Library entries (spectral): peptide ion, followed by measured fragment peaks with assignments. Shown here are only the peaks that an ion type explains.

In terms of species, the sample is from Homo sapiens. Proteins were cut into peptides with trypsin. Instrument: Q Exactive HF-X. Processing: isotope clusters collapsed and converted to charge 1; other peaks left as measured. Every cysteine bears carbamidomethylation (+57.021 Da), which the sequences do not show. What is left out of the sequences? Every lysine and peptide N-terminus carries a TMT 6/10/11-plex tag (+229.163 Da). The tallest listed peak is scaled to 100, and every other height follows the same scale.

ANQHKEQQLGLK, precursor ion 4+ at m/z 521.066
230.17/100% = tag ion
110.07/71% = imm H
376.28/65% = y1+
1294.73/62% = b7+
546.38/59% = y3+
1166.67/50% = b6+
1037.63/47% = b5+
543.31/41% = b3+
652.38/26% = a4+
1266.74/23% = a7+
680.37/19% = b4+
659.47/18% = y4+
1138.68/17% = a6+
489.36/14% = y2+
415.25/13% = b2+
515.32/11% = a3+
1405.76/9% = b8-NH3+
1277.71/9% = b7-NH3+
101.07/9% = imm Q
1395.80/8% = a8+ 13C
1422.79/8% = b8+
1009.63/8% = a5+
301.21/7% = b1+
1394.80/6% = a8+
770.50/6% = y5-NH3+
1149.64/5% = b6-NH3+
487.31/5% = int KE
615.37/4% = int KEQ
663.34/4% = b4-NH3+
1020.60/4% = b5-NH3+
1384.86/4% = y8-NH3+
Match confidence: 99%